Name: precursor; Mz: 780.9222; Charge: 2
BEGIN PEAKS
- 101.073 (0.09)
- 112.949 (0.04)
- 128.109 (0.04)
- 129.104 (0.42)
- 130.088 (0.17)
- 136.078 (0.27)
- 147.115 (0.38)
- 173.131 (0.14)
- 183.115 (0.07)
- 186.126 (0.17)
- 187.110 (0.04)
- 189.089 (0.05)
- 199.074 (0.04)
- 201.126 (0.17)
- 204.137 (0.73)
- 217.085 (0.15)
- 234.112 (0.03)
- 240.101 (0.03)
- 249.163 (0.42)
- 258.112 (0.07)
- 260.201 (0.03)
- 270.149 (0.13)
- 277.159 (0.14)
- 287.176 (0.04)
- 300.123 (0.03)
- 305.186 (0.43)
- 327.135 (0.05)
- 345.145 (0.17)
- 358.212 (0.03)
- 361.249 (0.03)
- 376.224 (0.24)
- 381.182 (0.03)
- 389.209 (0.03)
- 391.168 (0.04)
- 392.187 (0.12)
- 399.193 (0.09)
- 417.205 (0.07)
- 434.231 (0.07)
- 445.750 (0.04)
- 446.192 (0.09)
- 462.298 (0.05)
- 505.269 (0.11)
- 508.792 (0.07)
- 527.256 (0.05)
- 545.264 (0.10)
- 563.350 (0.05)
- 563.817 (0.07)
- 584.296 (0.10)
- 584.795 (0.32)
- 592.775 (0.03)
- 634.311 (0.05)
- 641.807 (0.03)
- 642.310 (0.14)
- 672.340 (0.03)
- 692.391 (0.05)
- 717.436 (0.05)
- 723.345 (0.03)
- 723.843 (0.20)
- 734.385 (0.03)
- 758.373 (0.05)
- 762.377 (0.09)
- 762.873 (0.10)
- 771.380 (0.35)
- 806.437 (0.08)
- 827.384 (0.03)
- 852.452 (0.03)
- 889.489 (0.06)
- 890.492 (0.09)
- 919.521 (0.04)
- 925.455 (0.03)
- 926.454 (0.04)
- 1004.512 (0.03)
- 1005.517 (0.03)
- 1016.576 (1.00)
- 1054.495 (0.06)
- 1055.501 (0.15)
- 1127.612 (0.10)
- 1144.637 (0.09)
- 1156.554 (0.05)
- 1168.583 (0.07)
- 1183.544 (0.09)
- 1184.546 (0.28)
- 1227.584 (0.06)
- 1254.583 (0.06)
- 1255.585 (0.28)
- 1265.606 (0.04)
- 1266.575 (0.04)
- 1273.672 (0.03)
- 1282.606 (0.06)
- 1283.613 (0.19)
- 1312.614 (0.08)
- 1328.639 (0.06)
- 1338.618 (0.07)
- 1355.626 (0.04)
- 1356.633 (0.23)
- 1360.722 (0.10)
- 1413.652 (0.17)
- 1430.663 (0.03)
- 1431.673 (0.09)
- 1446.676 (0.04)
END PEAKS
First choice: VTSEQPLNETTTIK
Reliability: very high
Mods: none | Elemental formula: C66H113N17O26 | Error: +16.4 ppm | Share of listed intensity explained: 35% | Cleavages seen: 12 of 13 | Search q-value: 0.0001 | Precursor neutral mass: 1559.830 Da
Ions assigned: immonium Q (101.073), y1-18 (129.104), y1-17 (130.088), y1 (147.115), a2 (173.131), b2-18 (183.115), b2 (201.126), y2 (260.201), b3-18 (270.149), internal SEQ-18 (327.135), internal SEQ (345.145), y3 (361.249), a4 (389.209), b4-18 (399.193), b4 (417.205), internal TSEQ (446.192), y4 (462.298), y9^2+ (508.792), b5-18 (527.256), b5 (545.264), y5 (563.350), y10-18^2+ (563.817), y6 (692.391), y7 (806.437), y8 (919.521), y9 (1016.576), y10-17 (1127.612), y10 (1144.637), y11 (1273.672), y12 (1360.722)
Probably mixed in: LYDYDRVEEATGK, charge 2, m/z 779.89; its peaks: y2 (204.137), b2 (277.159), y3 (305.186), y4 (376.224), b3 (392.187), y5 (505.269), y6 (634.311), y8 (889.489), b7 (925.455), y9 (1004.512), b8 (1054.495), b9 (1183.544), b10 (1254.583), y11 (1282.606), b11 (1355.626)

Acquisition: The digesting enzyme was trypsin. Which instrument and fragmentation? Q Exactive HF-X and HCD.